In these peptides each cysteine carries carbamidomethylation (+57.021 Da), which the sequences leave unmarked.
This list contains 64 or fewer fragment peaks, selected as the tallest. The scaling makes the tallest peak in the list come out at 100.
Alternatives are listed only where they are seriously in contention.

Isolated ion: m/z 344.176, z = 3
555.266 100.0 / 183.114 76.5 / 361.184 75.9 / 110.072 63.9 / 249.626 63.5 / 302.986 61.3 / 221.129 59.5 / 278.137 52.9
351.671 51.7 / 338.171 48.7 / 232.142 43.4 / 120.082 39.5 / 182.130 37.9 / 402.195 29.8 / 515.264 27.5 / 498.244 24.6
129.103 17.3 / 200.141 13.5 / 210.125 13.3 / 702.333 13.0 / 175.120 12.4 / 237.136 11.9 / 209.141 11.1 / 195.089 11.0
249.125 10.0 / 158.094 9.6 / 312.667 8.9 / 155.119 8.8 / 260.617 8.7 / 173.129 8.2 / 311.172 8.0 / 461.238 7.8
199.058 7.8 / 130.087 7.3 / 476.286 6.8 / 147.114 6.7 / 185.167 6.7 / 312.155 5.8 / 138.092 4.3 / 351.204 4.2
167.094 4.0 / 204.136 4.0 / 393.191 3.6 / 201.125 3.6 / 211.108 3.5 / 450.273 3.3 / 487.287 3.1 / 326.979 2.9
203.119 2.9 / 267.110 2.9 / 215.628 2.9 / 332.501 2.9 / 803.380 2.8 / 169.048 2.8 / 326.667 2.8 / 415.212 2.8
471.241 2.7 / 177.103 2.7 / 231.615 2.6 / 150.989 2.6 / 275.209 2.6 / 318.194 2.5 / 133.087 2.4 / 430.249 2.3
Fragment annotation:
110.072,imm H
120.082,imm F
158.094,y1-NH3+
167.094,int(GH-CO)
173.129,int(VT-CO)
175.120,y1+
183.114,int(VT-H2O)
195.089,int(GH)
200.141,a2+
201.125,int(VT)
210.125,b2-H2O+
211.108,b2-NH3+
221.129,int(TF-CO)
232.142,y2+
249.125,int(TF)
249.626,y4++
267.110,int(HE)
278.137,y5++
311.172,b3-H2O+
312.155,b3-NH3+
326.667,b6-H2O++
338.171,p-H2O+++
351.671,y6++
361.184,y3+
393.191,y7-H2O++
402.195,y7++
498.244,y4+
515.264,b5-H2O+
555.266,y5+
702.333,y6+
803.380,y7+
Peptide call: QVTFGHEGR
Assignment confidence: 99%
Chemical formula: C44H67N15O14 | Theoretical neutral mass: 1029.4992 Da | Backbone bonds with an ion: 7 of 8 | Order not shown by the fragments: Q1-V2

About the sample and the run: Organism of origin: Homo sapiens. Protease: trypsin. Fragmentation = HCD.